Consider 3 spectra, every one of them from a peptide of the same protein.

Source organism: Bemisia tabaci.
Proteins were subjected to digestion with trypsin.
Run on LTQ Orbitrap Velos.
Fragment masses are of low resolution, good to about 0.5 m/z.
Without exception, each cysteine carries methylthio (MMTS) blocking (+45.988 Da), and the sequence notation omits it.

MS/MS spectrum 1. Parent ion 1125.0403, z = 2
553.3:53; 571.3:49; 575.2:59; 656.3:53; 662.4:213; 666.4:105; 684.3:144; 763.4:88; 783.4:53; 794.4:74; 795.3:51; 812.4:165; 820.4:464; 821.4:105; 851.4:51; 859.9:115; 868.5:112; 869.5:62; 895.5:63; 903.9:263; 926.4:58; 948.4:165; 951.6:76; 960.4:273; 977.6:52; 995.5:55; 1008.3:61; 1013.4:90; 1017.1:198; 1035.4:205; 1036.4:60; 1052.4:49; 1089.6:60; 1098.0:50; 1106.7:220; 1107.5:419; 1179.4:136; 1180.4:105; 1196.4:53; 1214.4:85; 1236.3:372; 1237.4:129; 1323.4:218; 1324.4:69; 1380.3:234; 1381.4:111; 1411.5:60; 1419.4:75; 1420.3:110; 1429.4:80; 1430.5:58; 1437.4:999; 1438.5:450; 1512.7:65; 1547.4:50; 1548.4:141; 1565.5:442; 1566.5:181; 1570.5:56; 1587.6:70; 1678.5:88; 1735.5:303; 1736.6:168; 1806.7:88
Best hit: SELLAGIQGGSGGSSQGTSSNQAR
ID confidence: firm, 99%
Alternative assignments: n/a
Peak annotations: y5 575.2, y7 763.4, y8 820.4, y9 948.4, y10 1035.4, y12 1179.4, y13 1236.3, y14 1323.4, y15 1380.3, y16 1437.4, y17 1565.5, y17 2+ 783.4, y18 1678.5, y19 1735.5, y19 2+ 868.5, y20 1806.7, y20 2+ 903.9, y21 2+ 960.4, y22 2+ 1017.1, b6 571.3, b7 684.3, b8 812.4, b10 926.4, b11 1013.4, b14 1214.4, b16 1429.4, b18 1587.6, y16-H2O 1419.4, y16-NH3 1420.3, y17-H2O 1547.4, y17-NH3 1548.4, b6-H2O 553.3, b7-H2O 666.4, b8-H2O 794.4, b9-H2O 851.4, b11-H2O 995.5, b12-H2O 1052.4, b14-H2O 1196.4, b16-H2O 1411.5, b18-NH3 1570.5, a7 656.3, y6 or y14 2+ 662.4, y8 13C 821.4, y10 13C 1036.4, y12 13C 1180.4, y13 13C 1237.4, y14 13C 1324.4, y15 13C 1381.4, b16 13C 1430.5, y16 13C 1438.5, y17 13C 1566.5, y19 13C 1736.6

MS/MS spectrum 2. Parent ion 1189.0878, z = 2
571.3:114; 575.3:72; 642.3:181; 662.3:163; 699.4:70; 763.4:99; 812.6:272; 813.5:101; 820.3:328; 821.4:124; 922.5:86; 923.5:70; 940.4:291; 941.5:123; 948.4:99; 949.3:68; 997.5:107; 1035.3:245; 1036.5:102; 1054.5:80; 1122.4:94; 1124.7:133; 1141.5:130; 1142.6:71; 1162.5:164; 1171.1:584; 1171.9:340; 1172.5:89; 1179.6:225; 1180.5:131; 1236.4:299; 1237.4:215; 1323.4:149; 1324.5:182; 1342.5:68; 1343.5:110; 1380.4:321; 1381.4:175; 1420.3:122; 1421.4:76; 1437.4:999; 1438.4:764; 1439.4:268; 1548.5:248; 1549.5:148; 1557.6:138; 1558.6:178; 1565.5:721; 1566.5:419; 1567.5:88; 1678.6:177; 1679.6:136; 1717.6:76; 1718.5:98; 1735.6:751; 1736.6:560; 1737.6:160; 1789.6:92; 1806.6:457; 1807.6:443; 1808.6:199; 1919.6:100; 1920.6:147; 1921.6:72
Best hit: KSELLAGIQGGSGGSSQGTSSNQAR
ID confidence: firm, 99%
Alternative assignments: n/a
Peak annotations: y5 575.3, y7 763.4, y8 820.3, y9 948.4, y10 1035.3, y11 1122.4, y12 1179.6, y13 1236.4, y14 1323.4, y15 1380.4, y16 1437.4, y17 1565.5, y18 1678.6, y19 1735.6, y20 1806.6, y21 1919.6, b5 571.3, b6 642.3, b7 699.4, b8 812.6, b9 940.4, b10 997.5, b11 1054.5, b12 1141.5, b15 1342.5, b17 1557.6, y17-NH3 1548.5, y19-H2O 1717.6, y19-NH3 1718.5, y20-NH3 1789.6, b9-H2O 922.5, b15-H2O 1324.5, y6 or y14 2+ 662.3, b8 13C 813.5, y8 13C 821.4, b9 13C 941.5, y9 13C 949.3, b12 13C 1142.6, y12 13C 1180.5, y15 13C 1381.4, y16 13C 1438.4, y17-NH3 13C 1549.5, y17 13C 1566.5, y18 13C 1679.6, y19 13C 1736.6, y20 13C 1807.6, y21 13C 1920.6

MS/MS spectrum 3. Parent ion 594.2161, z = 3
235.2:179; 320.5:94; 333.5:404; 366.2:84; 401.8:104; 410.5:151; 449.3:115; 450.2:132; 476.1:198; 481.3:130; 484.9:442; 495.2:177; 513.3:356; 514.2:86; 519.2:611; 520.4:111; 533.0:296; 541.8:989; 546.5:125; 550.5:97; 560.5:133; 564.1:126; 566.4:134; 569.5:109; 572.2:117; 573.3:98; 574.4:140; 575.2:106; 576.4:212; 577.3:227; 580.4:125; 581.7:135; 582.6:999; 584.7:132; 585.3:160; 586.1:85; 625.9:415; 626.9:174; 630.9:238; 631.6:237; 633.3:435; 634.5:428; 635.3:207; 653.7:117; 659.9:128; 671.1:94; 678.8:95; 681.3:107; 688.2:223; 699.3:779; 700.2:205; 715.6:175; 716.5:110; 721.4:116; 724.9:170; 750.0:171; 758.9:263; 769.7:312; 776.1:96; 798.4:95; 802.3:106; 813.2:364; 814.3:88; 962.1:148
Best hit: CDTFWNCWNGEASR
ID confidence: firm, 99%
Alternative assignments: n/a
Peak annotations: y3 333.5, y5 519.2, y6 633.3, y7 2+ 410.5, y8 2+ 484.9, y9 2+ 541.8, y12 2+ 758.9, b3 366.2, b4 513.3, b5 699.3, b6 813.2, b11 2+ 724.9, b4-H2O 495.2, b5-H2O 681.3, b4 13C 514.2, b5 13C 700.2, b6 13C 814.3

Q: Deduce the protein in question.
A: Chitin-binding type-2 domain-containing protein (BEMITA_LOCUS8947, A0A9P0AEP4).

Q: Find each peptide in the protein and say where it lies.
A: CDTFWNCWNGEASR (111-124), KSELLAGIQGGSGGSSQGTSSNQAR (238-262), SELLAGIQGGSGGSSQGTSSNQAR (239-262).

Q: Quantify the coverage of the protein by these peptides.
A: The protein has 320 residues and they cover 39 of them (12%).